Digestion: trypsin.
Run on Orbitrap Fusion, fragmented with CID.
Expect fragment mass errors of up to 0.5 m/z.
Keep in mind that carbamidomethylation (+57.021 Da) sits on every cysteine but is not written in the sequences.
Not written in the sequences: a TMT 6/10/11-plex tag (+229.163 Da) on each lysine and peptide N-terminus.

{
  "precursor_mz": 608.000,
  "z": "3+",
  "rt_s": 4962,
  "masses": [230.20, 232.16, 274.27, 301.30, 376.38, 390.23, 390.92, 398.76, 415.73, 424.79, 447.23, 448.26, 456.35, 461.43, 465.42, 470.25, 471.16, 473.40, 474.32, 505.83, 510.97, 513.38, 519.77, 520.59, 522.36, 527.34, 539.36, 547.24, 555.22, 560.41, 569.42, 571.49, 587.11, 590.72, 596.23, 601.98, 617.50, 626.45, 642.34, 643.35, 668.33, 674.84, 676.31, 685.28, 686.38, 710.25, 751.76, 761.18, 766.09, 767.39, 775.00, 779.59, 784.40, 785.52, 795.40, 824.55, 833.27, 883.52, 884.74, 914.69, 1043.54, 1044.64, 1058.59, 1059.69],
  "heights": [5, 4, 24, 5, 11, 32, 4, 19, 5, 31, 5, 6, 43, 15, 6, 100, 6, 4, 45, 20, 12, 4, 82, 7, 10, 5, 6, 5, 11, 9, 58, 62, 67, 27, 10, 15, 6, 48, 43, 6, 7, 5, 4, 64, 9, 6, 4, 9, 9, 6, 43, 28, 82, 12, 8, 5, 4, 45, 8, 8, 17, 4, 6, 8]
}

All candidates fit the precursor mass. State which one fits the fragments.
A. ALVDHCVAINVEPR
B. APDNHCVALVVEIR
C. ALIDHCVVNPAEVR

C

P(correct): 99%
Annotation: {"y2": 274.27, "b1": 301.30, "b5^2+": 390.23, "b6^2+ or y12^3+": 470.25, "y4": 474.32, "b7-H2O^2+": 510.97, "b7^2+": 519.77, "y9^2+": 522.36, "b3": 527.34, "b8-H2O^2+": 560.41, "b8^2+": 569.42, "y5": 571.49, "y10^2+": 590.72, "precursor-H2O^3+": 601.98, "b9^2+": 626.45, "b4": 642.34, "b4 iso1": 643.35, "y6-NH3": 668.33, "b10^2+": 674.84, "y6": 685.28, "y6 iso1": 686.38, "b12-H2O^2+": 766.09, "b12^2+": 775.00, "b5": 779.59, "y7": 784.40, "y7 iso1": 785.52, "b13^2+": 824.55, "y8": 883.52, "y9": 1043.54, "y9 iso1": 1044.64}